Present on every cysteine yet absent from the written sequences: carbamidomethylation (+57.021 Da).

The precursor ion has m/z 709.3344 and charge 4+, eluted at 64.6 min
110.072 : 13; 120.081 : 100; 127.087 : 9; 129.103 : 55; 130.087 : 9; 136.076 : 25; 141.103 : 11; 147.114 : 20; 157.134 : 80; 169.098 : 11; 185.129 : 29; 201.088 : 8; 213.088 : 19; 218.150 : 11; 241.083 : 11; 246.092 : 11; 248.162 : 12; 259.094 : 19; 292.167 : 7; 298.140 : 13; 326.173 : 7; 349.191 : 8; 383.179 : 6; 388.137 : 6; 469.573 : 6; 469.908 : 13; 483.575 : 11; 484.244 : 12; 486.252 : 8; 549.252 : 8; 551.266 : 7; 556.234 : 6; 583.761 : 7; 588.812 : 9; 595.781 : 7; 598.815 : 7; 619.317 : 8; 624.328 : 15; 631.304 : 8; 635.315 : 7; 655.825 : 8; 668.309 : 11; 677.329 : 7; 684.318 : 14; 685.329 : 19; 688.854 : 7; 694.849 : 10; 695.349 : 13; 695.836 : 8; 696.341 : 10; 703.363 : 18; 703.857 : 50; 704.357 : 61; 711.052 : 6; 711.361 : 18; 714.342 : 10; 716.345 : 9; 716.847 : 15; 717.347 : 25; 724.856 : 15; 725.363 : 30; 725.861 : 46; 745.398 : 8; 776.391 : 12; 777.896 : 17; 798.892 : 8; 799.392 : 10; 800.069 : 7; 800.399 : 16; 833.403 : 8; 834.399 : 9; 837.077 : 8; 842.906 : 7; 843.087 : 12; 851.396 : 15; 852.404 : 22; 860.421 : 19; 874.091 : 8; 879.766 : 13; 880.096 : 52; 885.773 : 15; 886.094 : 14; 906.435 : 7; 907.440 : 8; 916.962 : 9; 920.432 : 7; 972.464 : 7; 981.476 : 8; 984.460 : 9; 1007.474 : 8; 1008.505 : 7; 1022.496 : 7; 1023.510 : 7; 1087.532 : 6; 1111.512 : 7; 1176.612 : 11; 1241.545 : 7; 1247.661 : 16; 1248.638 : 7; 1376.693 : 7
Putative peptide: YKMNFPAEEEFPDLTK[+43.0058]HNNHMAK, probability 75%
Measured neutral mass: 2833.308 Da
What each peak is:
147.114  y1
218.150  y2
349.191  y3
486.252  y4
714.342  y6
851.396  y7
1022.496  y8
724.856  y12^2
483.575  y12^3
292.167  b2
684.318  b5
852.404  b7
129.103  y1-H2O
130.087  y1-NH3
716.345  y12-NH3^2
834.399  b7-H2O
298.140  internal PAE
326.173  internal PDL
388.137  internal EEE
110.072  Imm-H
120.081  Imm-F
136.076  Imm-Y
716.847  y12-NH3^2 isotope

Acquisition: Organisms in this study: Anolis carolinensis and Pogona vitticeps. Conditions of this sample: material: back skin. The peptides result from digestion with trypsin. For these measurements the instrument was Orbitrap Exploris 480 and fragmentation was done by HCD.